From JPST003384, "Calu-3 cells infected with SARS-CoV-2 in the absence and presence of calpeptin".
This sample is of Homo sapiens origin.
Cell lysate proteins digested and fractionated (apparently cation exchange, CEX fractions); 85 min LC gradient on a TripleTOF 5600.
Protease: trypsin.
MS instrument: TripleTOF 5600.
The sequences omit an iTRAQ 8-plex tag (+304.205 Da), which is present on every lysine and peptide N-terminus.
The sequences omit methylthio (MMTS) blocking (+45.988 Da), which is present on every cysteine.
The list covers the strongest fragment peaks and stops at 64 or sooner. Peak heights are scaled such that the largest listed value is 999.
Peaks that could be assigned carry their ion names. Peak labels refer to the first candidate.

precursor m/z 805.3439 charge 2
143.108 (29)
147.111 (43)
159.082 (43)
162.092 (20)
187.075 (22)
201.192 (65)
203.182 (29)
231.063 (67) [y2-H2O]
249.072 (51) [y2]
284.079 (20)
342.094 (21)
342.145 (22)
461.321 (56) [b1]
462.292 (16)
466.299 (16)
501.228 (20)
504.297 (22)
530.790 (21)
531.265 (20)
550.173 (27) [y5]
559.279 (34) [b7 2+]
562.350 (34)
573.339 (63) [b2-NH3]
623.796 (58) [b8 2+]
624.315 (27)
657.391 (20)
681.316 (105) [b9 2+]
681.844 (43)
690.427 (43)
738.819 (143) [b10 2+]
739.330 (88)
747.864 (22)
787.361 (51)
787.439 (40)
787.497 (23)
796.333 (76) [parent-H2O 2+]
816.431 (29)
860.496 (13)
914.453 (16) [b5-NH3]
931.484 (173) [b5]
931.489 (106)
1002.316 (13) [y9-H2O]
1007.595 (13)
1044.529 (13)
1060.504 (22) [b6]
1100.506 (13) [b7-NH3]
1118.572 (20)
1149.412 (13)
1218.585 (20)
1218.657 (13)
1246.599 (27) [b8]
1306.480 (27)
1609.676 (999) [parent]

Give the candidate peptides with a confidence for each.
REPEDEGEDDD 99%

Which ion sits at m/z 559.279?
The peak at m/z 559.279 is assigned to b7 2+, which represents the first 7 residues (REPEDEG), charge 2+.

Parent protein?
Acidic leucine-rich nuclear phosphoprotein 32 family member A (ANP32A, P39687), residues 239 to 249.